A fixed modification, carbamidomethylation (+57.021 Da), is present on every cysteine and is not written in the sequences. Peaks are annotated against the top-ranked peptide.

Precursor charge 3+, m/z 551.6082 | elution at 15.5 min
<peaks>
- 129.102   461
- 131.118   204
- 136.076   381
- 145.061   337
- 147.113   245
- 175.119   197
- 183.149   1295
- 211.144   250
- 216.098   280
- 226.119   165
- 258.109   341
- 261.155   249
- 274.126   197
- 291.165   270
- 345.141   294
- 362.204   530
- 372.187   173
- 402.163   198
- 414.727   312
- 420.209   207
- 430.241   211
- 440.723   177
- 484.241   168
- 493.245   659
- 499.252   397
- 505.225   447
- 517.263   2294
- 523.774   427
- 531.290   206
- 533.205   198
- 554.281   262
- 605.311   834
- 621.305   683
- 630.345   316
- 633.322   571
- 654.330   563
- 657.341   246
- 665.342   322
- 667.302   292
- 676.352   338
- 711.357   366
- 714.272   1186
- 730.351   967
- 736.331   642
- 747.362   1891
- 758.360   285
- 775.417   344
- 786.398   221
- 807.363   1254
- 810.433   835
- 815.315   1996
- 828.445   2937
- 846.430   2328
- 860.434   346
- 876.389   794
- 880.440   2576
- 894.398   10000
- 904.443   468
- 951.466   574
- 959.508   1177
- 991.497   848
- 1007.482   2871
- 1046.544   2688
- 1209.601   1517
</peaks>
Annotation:
147.11,y1 +K
261.16,y2 +N
505.23,y4 +DE
633.32,y5 +K
747.36,y6 +N
846.43,y7 +V
959.51,y8 +L
1046.54,y9 +S
523.77,y9++
1209.60,y10 +Y
605.31,y10++
145.06,b2 +SG
216.10,b3 +A
345.14,b4 +E
129.10,y1-H2O
372.19,y3-H2O
258.11,int(GAE)
136.08,Imm-Y
Peptide matches: {"SGAEVYSLVNKDENK": "firm, 99%"}
Modified residues: none
Monoisotopic mass: 1651.8053 Da
Intensity explained: 26%
Cleavages seen: 12 of 14
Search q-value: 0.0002
Protein: Peptidase M16C associated domain-containing protein (PPAR00522_LOCUS9096, A0A7S0UVG3)
Location: 152-166
Order not fixed by the main ion series: S1-G2, D12-E13

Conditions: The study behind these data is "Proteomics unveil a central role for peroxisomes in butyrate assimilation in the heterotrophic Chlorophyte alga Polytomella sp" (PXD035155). Species: Polytomella sp. SAG 198.80. The sample: strain: SAG 198.80; material: cells; medium: HBP medium with butyrate (1 gC/L); time: exponential growth phase. The peptides result from digestion with trypsin. Mass spectrometer used: Q Exactive HF.